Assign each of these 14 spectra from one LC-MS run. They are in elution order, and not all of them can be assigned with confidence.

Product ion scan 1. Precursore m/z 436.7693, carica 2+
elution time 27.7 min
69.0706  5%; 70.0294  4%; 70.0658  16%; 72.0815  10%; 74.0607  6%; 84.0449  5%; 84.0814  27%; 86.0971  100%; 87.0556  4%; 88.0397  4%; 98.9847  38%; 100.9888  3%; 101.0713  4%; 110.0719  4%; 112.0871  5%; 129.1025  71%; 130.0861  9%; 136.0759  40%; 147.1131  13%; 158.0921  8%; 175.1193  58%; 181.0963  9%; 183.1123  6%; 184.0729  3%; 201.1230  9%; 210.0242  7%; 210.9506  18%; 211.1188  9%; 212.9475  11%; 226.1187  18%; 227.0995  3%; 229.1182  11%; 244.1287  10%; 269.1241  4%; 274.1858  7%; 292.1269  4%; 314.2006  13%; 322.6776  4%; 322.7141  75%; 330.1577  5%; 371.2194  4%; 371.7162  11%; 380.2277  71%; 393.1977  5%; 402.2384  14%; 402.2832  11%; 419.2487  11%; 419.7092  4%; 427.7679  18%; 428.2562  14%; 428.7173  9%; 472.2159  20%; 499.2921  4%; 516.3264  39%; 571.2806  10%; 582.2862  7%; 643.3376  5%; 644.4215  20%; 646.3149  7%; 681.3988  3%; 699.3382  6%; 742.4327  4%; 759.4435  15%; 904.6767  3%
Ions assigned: 72.0815 -> imm(V), 84.0814 -> imm(K-NH3), 86.0971 -> imm(L/I), 87.0556 -> imm(N), 88.0397 -> imm(D), 112.0871 -> imm(R-NH3), 158.0921 -> y1-NH3, 175.1193 -> y1, 201.1230 -> a2, 229.1182 -> b2, 244.1287 -> int. DK, 274.1858 -> y2, 314.2006 -> y5-NH3++, 322.7141 -> y5++, 371.2194 -> y6-H2O++, 371.7162 -> y6-NH3++, 380.2277 -> y6++, 402.2832 -> y3, 427.7679 -> p-H2O++, 428.2562 -> p-NH3++, 516.3264 -> y4, 644.4215 -> y5, 681.3988 -> b6-NH3, 759.4435 -> y6
Peptide matches: {"IDKNKVR": "99%"}
Mass error: +0.1 ppm
Bonds covered: 6 of 6
Precursor neutral mass: 871.524 Da

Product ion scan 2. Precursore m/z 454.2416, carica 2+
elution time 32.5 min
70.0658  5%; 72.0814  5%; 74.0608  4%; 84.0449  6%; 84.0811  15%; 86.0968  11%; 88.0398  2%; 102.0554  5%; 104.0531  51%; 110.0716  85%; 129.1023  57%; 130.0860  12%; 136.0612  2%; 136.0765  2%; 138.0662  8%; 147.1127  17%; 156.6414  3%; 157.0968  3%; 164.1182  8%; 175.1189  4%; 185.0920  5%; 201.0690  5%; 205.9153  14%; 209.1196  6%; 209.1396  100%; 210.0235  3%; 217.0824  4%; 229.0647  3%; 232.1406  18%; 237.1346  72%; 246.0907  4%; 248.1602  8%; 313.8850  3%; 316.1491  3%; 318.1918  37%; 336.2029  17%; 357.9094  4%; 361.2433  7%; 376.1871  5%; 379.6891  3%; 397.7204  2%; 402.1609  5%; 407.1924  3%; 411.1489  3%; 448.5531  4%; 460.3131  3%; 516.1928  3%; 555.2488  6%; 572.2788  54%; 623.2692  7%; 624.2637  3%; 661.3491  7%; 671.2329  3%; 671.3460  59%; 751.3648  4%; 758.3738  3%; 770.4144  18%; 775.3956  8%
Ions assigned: 70.0658 -> imm(P), 72.0814 -> imm(V), 84.0449 -> imm(E-H2O), 102.0554 -> imm(E), 110.0716 -> imm(H), 175.1189 -> y1, 209.1396 -> a2, 232.1406 -> y2, 237.1346 -> b2, 318.1918 -> b3-H2O, 336.2029 -> b3, 555.2488 -> y5-NH3, 572.2788 -> y5, 671.3460 -> y6, 770.4144 -> y7
Peptide matches: {"HVVPNEGR": "99%"}
Mass error: +1.6 ppm
Bonds covered: 5 of 7
Precursor neutral mass: 906.469 Da

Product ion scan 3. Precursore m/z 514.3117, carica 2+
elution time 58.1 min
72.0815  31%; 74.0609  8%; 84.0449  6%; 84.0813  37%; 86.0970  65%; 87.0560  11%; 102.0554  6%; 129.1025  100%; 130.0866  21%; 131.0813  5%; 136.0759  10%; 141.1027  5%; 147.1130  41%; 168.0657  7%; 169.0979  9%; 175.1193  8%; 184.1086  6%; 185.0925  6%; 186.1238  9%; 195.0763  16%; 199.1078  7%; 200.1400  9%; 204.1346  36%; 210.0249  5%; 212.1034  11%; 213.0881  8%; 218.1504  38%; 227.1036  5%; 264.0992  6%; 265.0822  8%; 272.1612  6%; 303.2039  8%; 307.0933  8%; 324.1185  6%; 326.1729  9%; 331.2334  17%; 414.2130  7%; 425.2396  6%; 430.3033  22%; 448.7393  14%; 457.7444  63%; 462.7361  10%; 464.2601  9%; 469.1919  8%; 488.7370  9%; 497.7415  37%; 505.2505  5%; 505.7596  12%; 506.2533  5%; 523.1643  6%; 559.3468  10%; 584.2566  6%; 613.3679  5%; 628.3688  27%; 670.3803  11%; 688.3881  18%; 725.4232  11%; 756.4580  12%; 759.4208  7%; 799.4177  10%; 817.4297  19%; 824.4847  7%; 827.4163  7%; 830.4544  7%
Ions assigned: 72.0815 -> imm(V), 74.0609 -> a1, 84.0813 -> imm(K-NH3), 86.0970 -> imm(L/I), 129.1025 -> y1-H2O, 130.0866 -> y1-NH3, 131.0813 -> a2, 147.1130 -> y1, 186.1238 -> y2-H2O, 204.1346 -> y2, 272.1612 -> b3, 303.2039 -> y3, 326.1729 -> int. PDI, 425.2396 -> int. PDIV, 628.3688 -> y6, 725.4232 -> b7, 756.4580 -> y7, 824.4847 -> b8
Peptide matches: {"TGIKPDIVGK": "99%"}
Mass error: +1.5 ppm
Bonds covered: 5 of 9
Precursor neutral mass: 1026.609 Da

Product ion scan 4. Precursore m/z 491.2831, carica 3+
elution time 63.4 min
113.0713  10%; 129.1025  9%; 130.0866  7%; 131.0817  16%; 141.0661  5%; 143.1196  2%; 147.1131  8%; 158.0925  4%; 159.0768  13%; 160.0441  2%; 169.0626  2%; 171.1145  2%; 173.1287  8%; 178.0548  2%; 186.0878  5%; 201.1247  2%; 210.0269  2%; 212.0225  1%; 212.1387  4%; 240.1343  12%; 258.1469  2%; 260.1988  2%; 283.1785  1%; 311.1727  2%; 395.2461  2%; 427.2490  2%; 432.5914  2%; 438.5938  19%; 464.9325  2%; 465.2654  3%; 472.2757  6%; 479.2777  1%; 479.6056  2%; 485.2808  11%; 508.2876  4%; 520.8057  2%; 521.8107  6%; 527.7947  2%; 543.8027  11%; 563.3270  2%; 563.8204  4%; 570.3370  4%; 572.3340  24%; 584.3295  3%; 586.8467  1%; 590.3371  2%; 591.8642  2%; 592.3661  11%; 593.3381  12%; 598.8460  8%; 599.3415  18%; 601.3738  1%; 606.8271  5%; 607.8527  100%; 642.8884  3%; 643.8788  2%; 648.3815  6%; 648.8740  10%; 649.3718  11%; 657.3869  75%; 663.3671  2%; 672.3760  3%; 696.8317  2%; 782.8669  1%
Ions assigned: 129.1025 -> y1-H2O, 130.0866 -> y1-NH3, 131.0817 -> a2, 141.0661 -> b2-H2O, 143.1196 -> int. VA-CO, 147.1131 -> y1, 158.0925 -> int. GQ-CO, 159.0768 -> b2, 171.1145 -> int. VA, 173.1287 -> int. TV-CO, 186.0878 -> int. GQ, 201.1247 -> int. TV, 240.1343 -> b3-H2O, 258.1469 -> b3, 260.1988 -> y2, 311.1727 -> b4-H2O, 438.5938 -> y12+++, 472.2757 -> y13+++, 485.2808 -> p-H2O+++, 521.8107 -> y9++, 563.3270 -> y10-H2O++, 563.8204 -> y10-NH3++, 572.3340 -> y10++, 598.8460 -> y11-H2O++, 599.3415 -> y11-NH3++, 601.3738 -> y5, 606.8271 -> b12++, 607.8527 -> y11++, 648.3815 -> y12-H2O++, 648.8740 -> y12-NH3++, 649.3718 -> y12-NH3++ isotope, 657.3869 -> y12++, 663.3671 -> b13++
Peptide matches: {"GTVATGRVERGQIK": "99%"}
Mass error: +0.5 ppm
Bonds covered: 8 of 13
Precursor neutral mass: 1470.827 Da

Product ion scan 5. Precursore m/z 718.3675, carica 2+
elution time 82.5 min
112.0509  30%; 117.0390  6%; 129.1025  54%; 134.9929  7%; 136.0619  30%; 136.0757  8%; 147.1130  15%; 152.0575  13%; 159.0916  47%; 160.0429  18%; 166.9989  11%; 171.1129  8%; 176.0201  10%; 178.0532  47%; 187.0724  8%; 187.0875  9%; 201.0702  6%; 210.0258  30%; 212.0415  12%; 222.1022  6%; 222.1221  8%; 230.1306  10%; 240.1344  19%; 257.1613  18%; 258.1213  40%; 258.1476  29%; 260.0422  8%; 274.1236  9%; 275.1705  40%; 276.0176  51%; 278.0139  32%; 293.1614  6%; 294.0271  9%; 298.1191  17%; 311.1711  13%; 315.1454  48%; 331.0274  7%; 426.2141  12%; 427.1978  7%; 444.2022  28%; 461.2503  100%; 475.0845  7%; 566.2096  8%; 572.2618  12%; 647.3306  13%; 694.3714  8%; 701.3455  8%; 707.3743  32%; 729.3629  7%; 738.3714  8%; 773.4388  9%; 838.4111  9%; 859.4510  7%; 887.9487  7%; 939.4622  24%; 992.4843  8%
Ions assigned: 129.1025 -> y1-H2O, 147.1130 -> y1, 222.1221 -> b2-H2O, 240.1344 -> b2, 293.1614 -> b3-H2O, 311.1711 -> b3, 707.3743 -> y6, 729.3629 -> b7, 838.4111 -> y7, 939.4622 -> y8
Peptide matches: {"(-17.03)-QKASVTMPTSQFK": "75%", "(-17.03)-QKASVTMPTSFQK": "10%"}
The order of two neighbouring residues is in doubt.
Precursor neutral mass: 1434.720 Da

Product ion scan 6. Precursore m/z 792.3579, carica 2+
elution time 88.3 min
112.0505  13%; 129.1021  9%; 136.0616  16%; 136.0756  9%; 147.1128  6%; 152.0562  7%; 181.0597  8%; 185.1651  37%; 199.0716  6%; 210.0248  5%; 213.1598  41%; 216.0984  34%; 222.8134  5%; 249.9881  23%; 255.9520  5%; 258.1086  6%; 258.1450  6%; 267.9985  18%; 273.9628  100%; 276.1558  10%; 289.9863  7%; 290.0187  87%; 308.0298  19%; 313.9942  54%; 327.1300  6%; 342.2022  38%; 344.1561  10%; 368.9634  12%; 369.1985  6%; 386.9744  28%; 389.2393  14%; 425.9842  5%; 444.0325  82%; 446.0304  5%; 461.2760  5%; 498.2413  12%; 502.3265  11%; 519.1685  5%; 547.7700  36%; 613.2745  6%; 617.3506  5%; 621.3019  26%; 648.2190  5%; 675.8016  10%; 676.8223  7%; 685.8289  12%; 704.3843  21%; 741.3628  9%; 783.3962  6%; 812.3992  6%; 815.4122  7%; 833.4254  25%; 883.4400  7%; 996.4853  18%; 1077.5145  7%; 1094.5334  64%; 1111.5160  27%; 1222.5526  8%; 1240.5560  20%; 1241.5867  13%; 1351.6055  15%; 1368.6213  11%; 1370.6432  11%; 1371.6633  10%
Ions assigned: 129.1021 -> y1-H2O, 136.0756 -> imm(Y), 147.1128 -> y1, 199.0716 -> b2-NH3, 216.0984 -> b2, 258.1450 -> y2-H2O, 276.1558 -> y2, 327.1300 -> b3-NH3, 342.2022 -> int. DIL, 344.1561 -> b3, 389.2393 -> y3, 502.3265 -> y4, 617.3506 -> y5, 675.8016 -> y11-H2O++, 704.3843 -> y6, 815.4122 -> y7-H2O, 833.4254 -> y7, 996.4853 -> y8, 1111.5160 -> y9, 1222.5526 -> y10-H2O, 1240.5560 -> y10, 1368.6213 -> y11
Peptide matches: {"SQQEDYESDILEK": "99%"}
Mass error: +0.9 ppm
Bonds covered: 11 of 12
Precursor neutral mass: 1582.701 Da

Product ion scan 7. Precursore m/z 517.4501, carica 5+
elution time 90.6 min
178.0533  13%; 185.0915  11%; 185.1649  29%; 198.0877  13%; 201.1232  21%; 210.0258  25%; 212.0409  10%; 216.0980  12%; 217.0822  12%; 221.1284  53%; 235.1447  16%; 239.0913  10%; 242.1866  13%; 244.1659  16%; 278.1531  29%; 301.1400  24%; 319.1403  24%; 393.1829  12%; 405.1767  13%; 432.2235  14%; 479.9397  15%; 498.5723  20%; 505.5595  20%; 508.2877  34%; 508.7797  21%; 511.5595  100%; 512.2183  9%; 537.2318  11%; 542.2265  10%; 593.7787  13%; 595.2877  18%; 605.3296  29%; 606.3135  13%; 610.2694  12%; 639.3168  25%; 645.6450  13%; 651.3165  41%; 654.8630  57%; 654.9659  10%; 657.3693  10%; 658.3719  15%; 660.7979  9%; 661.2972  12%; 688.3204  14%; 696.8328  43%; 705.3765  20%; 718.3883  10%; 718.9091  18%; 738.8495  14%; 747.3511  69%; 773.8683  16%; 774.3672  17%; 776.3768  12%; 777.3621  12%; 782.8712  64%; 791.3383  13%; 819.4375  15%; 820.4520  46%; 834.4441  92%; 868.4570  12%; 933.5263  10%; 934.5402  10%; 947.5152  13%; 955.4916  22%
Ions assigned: 198.0877 -> b3-H2O, 216.0980 -> b3, 498.5723 -> y13+++, 595.2877 -> y10-NH3++, 639.3168 -> y11++, 688.3204 -> y12-NH3++, 696.8328 -> y12++, 738.8495 -> y13-NH3++, 747.3511 -> y13++, 773.8683 -> y14-H2O++, 774.3672 -> y14-NH3++, 782.8712 -> y14++, 868.4570 -> y7, 955.4916 -> y8
Peptide matches: {"GSANYKANNVATDANHSYTSRVDK": "90%"}
Mass error: +1.2 ppm
Bonds covered: 7 of 23
Precursor neutral mass: 2582.214 Da

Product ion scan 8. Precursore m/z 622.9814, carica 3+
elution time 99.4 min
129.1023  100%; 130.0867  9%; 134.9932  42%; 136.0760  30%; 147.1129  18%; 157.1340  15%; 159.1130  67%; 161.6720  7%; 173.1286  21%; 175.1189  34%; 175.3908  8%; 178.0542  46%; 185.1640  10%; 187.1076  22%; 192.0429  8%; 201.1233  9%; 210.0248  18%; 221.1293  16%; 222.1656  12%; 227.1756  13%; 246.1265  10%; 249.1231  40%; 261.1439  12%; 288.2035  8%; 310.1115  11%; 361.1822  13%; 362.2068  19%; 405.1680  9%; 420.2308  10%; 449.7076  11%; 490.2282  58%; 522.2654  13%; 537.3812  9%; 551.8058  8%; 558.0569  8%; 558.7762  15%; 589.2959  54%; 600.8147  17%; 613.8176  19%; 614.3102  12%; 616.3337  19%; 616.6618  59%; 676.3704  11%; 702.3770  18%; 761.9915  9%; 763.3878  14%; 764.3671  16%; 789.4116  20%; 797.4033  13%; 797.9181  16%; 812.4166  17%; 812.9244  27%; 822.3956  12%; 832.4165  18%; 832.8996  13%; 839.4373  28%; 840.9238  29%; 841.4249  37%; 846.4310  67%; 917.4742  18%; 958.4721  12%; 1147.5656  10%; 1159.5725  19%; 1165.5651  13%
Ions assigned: 159.1130 -> a2, 175.1189 -> y1, 187.1076 -> b2, 361.1822 -> y3, 490.2282 -> y4, 589.2959 -> y5, 702.3770 -> y6, 789.4116 -> y7, 832.4165 -> y16-NH3++, 840.9238 -> y16++, 841.4249 -> y16++ isotope, 846.4310 -> y8, 917.4742 -> y9, 1147.5656 -> b12-H2O, 1159.5725 -> y11, 1165.5651 -> b12
Peptide matches: {"SVLGDHVNQAGSLVEADR": "99%"}
Mass error: -0.4 ppm
Bonds covered: 10 of 17
Precursor neutral mass: 1865.922 Da

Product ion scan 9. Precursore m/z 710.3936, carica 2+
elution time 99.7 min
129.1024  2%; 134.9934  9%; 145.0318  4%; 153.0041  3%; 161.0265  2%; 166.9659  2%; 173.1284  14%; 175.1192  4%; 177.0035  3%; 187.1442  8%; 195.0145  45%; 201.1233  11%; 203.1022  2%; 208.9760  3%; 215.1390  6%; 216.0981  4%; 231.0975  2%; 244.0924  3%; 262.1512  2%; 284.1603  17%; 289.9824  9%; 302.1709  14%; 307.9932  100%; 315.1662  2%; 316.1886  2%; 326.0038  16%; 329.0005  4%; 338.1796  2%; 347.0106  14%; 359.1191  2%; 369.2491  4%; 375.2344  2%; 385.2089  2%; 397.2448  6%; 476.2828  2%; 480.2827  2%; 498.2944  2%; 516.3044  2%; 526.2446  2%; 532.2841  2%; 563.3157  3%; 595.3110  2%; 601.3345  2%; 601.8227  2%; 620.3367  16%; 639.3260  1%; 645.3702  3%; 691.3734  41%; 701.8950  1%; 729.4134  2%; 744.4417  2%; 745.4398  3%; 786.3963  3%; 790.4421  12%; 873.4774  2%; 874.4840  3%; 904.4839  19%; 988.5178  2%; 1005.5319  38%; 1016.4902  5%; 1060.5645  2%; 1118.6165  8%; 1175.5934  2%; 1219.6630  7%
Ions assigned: 173.1284 -> a2, 175.1192 -> y1, 187.1442 -> int. LT-CO, 201.1233 -> b2, 215.1390 -> int. LT, 216.0981 -> int. TN, 262.1512 -> y2, 284.1603 -> b3-H2O, 302.1709 -> b3, 315.1662 -> int. TNV, 316.1886 -> int. TIT, 375.2344 -> y3, 397.2448 -> b4-H2O, 476.2828 -> y4, 498.2944 -> b5-H2O, 516.3044 -> b5, 563.3157 -> y5, 601.3345 -> y12-H2O++, 601.8227 -> y12-NH3++, 620.3367 -> y6, 691.3734 -> y7, 729.4134 -> b7, 790.4421 -> y8, 904.4839 -> y9, 1005.5319 -> y10, 1118.6165 -> y11, 1219.6630 -> y12
Peptide matches: {"SLTITNVAGSTLSR": "99%"}
Mass error: -0.2 ppm
Bonds covered: 12 of 13
Precursor neutral mass: 1418.773 Da

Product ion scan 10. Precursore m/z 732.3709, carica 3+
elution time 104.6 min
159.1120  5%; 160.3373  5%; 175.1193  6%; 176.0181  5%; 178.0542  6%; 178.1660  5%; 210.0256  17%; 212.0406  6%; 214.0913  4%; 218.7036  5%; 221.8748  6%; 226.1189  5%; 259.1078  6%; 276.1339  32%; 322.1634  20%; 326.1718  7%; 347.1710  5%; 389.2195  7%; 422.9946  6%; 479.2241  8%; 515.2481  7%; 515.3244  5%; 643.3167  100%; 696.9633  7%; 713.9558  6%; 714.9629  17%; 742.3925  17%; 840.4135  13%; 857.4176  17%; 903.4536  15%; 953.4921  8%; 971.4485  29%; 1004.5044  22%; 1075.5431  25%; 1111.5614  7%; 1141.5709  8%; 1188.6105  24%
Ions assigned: 175.1193 -> y1, 226.1189 -> int. PQ, 322.1634 -> y6++, 326.1718 -> int. PVE, 347.1710 -> y3, 515.2481 -> b6, 643.3167 -> y6, 742.3925 -> y7, 840.4135 -> b9, 857.4176 -> y8, 953.4921 -> b10, 971.4485 -> y9, 1111.5614 -> b12, 1141.5709 -> y11
Peptide matches: {"TAGPSTPVEITGINDVPQAGDR": "99%"}
Mass error: +1.9 ppm
Bonds covered: 11 of 21
Precursor neutral mass: 2194.091 Da

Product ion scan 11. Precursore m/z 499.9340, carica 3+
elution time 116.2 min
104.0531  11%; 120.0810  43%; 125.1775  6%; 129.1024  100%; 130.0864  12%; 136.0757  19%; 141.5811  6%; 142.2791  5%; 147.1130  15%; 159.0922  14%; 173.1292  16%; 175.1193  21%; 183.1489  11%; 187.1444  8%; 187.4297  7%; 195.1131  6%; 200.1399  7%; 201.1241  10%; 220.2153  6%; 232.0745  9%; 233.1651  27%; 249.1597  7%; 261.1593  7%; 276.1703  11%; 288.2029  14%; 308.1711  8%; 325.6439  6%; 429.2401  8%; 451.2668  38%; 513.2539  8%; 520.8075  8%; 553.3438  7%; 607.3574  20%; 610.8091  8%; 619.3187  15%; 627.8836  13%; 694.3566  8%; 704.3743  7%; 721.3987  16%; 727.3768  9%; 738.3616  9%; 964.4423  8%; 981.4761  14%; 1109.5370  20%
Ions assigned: 104.0531 -> imm(M), 120.0810 -> imm(F), 136.0757 -> imm(Y), 175.1193 -> y1, 233.1651 -> a2, 261.1593 -> b2, 276.1703 -> int. FK, 288.2029 -> y2, 451.2668 -> y3, 607.3574 -> y5, 610.8091 -> y10-NH3++, 619.3187 -> y10++, 704.3743 -> y6-NH3, 721.3987 -> y6, 964.4423 -> y8-NH3, 981.4761 -> y8, 1109.5370 -> y9
Peptide matches: {"IFKQMENGVYLR": "99%"}
Mass error: -0.5 ppm
Bonds covered: 8 of 11
Precursor neutral mass: 1496.780 Da

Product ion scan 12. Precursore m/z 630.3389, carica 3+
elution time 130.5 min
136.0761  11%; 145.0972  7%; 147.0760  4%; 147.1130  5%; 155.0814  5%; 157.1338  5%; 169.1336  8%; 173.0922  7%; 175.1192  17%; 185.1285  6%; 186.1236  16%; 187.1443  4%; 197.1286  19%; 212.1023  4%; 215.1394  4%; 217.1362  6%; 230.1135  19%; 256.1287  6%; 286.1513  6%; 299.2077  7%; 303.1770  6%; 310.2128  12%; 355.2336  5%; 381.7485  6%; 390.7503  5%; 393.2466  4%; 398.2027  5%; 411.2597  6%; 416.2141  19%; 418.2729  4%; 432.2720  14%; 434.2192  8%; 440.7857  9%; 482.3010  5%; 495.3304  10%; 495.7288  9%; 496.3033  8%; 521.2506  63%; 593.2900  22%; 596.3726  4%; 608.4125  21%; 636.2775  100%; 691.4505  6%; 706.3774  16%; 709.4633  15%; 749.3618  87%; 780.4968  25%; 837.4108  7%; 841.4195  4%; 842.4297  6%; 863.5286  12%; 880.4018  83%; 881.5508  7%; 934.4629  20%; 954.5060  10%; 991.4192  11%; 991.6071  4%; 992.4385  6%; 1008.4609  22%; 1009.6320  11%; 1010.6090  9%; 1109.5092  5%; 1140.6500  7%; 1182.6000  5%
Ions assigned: 145.0972 -> int. TA-CO, 155.0814 -> int. TA-H2O, 169.1336 -> int. PV-CO, 173.0922 -> int. TA, 175.1192 -> y1, 186.1236 -> int. GK, 187.1443 -> int. IT-CO, 197.1286 -> int. PV, 212.1023 -> int. TQ-H2O, 215.1394 -> int. IT, 230.1135 -> int. TQ, 286.1513 -> y2-NH3, 299.2077 -> b3, 303.1770 -> y2, 310.2128 -> int. PVI, 355.2336 -> b7++, 381.7485 -> b8-H2O++, 390.7503 -> b8++, 411.2597 -> int. PVIT, 432.2720 -> b9-H2O++, 434.2192 -> y3, 482.3010 -> int. PVITA, 495.3304 -> b5, 495.7288 -> y8-H2O++, 496.3033 -> b10-H2O++, 521.2506 -> y4, 608.4125 -> b6, 636.2775 -> y5, 691.4505 -> b7-H2O, 709.4633 -> b7, 749.3618 -> y6, 780.4968 -> b8, 863.5286 -> b9-H2O, 880.4018 -> y7, 881.5508 -> b9, 1008.4609 -> y8, 1109.5092 -> y9, 1140.6500 -> b11
Peptide matches: {"LGKPVITATQMLDSMQR": "99%"}
Mass error: +2.0 ppm
Bonds covered: 13 of 16
Precursor neutral mass: 1887.995 Da

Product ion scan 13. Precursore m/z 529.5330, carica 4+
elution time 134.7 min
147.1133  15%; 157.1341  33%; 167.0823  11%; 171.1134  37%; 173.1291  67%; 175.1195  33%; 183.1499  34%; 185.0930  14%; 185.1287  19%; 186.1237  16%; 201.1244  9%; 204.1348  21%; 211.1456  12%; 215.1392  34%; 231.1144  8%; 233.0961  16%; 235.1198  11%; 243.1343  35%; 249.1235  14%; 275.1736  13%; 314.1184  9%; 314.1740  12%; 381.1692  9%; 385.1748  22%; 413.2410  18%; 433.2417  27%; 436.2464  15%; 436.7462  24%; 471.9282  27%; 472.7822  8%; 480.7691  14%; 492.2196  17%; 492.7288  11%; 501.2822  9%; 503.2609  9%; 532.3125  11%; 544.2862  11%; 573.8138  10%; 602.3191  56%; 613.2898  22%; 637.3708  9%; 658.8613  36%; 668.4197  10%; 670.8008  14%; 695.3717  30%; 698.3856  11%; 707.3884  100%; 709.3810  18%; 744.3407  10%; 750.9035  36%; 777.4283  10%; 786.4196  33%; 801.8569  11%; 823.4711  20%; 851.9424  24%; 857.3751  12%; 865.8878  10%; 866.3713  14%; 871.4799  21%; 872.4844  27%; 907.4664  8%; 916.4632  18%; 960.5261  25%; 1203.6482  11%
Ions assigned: 147.1133 -> y1, 157.1341 -> int. AI-CO, 167.0823 -> int. SP-H2O, 171.1134 -> b2, 183.1499 -> int. PL-CO, 185.0930 -> int. SP, 185.1287 -> int. AI, 186.1237 -> y2-H2O, 204.1348 -> y2, 211.1456 -> int. PL, 215.1392 -> int. IE-CO, 243.1343 -> int. IE, 275.1736 -> y3, 314.1740 -> int. AIE, 381.1692 -> int. GWH, 413.2410 -> b4, 433.2417 -> y5, 471.9282 -> y13+++, 480.7691 -> y9++, 532.3125 -> y6, 544.2862 -> b5, 573.8138 -> y10++, 602.3191 -> y11++, 658.8613 -> y12++, 695.3717 -> y7, 698.3856 -> y13-H2O++, 707.3884 -> y13++, 750.9035 -> y14++, 786.4196 -> y15++, 823.4711 -> y8, 851.9424 -> y16++, 907.4664 -> y17-H2O++, 916.4632 -> y17++, 960.5261 -> y9
Peptide matches: {"VAIEMASPLGWHKYVGTAGK": "99%"}
Mass error: +2.2 ppm
Bonds covered: 17 of 19
Precursor neutral mass: 2114.103 Da

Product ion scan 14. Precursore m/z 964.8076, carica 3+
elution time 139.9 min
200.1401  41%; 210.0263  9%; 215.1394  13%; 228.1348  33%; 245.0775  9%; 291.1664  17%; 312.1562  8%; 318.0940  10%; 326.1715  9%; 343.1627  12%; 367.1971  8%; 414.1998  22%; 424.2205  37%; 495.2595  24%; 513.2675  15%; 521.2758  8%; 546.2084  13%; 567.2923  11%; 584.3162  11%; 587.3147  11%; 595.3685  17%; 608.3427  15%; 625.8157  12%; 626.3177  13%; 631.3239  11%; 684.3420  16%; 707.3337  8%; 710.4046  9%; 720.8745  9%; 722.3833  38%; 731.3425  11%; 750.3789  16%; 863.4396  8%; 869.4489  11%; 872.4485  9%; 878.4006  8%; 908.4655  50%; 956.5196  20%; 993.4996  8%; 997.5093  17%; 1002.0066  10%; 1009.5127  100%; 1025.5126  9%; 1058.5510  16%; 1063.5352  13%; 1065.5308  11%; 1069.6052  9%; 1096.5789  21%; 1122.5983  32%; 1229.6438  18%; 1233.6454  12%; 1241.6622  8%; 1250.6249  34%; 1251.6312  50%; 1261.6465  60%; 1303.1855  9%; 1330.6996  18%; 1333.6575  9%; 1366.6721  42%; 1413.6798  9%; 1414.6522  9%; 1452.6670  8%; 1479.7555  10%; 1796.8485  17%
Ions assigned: 200.1401 -> a2, 215.1394 -> int. IT, 228.1348 -> b2, 245.0775 -> int. DE, 318.0940 -> int. SDD, 343.1627 -> b3, 367.1971 -> y3, 414.1998 -> b4, 424.2205 -> y4, 495.2595 -> y5, 513.2675 -> b5, 608.3427 -> y6, 626.3177 -> y11++, 707.3337 -> b13++, 722.3833 -> y7, 869.4489 -> b8, 908.4655 -> y8, 997.5093 -> b9, 1009.5127 -> y9, 1096.5789 -> b10, 1122.5983 -> y10, 1233.6454 -> y11-H2O, 1251.6312 -> y11, 1366.6721 -> y12, 1413.6798 -> b13, 1479.7555 -> y13, 1796.8485 -> y16
Peptide matches: {"NLDAVKNNQVSDDLDEITWNLAGGYK": "99%"}
Mass error: +2.5 ppm
Bonds covered: 18 of 25
Precursor neutral mass: 2891.401 Da

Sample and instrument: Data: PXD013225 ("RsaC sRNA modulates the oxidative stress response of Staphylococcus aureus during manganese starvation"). Sample from Staphylococcus aureus. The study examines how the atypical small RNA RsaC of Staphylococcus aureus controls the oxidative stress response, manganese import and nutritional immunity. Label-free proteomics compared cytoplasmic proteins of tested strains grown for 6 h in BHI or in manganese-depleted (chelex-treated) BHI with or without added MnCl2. enzyme=trypsin.